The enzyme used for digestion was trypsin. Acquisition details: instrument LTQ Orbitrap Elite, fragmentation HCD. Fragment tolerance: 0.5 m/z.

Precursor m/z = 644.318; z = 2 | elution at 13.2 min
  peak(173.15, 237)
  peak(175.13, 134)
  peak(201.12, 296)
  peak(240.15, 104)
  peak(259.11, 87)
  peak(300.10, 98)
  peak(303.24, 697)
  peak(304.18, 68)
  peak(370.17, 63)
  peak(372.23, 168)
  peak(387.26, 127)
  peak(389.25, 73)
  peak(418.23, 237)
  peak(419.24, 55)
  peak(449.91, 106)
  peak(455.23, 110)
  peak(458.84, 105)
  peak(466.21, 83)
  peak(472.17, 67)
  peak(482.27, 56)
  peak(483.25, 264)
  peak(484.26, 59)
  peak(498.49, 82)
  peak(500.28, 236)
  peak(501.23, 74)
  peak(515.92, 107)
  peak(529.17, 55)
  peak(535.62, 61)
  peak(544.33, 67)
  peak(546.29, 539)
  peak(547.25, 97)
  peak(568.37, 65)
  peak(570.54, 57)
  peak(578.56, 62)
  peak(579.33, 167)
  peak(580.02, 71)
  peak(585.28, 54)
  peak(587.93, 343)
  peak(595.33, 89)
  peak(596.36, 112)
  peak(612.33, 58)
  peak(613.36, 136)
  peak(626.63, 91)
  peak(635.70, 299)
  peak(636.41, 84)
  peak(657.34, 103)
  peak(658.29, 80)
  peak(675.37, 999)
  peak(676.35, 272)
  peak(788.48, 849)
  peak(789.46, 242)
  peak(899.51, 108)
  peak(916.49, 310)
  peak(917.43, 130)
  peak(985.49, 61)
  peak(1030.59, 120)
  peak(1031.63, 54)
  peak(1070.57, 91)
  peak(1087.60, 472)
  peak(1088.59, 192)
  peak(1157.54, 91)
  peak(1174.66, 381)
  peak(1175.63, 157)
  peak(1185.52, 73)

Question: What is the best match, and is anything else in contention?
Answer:
- ISGNQLEQDQR - 99%

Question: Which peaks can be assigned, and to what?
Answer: a2 173.15; y1 175.13; b2 201.12; b3-H2O 240.15; y2 303.24; b4 372.23; y3 418.23; y3 isotope 419.24; y7-H2O++ 449.91; y7++ 458.84; b5-H2O 482.27; b5-NH3 483.25; b5-NH3 isotope 484.26; b5 500.28; b5 isotope 501.23; y8++ 515.92; y9++ 544.33; y4 546.29; y4 isotope 547.25; a6 585.28; y10++ 587.93; b6-H2O 595.33; b6-NH3 596.36; b6 613.36; y5-H2O 657.34; y5 675.37; y5 isotope 676.35; y6 788.48; y6 isotope 789.46; y7 916.49; y7 isotope 917.43; b9 985.49; y8 1030.59; y8 isotope 1031.63; y9-NH3 1070.57; y9 1087.60; y9 isotope 1088.59; y10-NH3 1157.54; y10 1174.66; y10 isotope 1175.63

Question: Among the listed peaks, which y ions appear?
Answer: y1, y2, y3, y4, y5, y6, y7, y8, y9 and y10.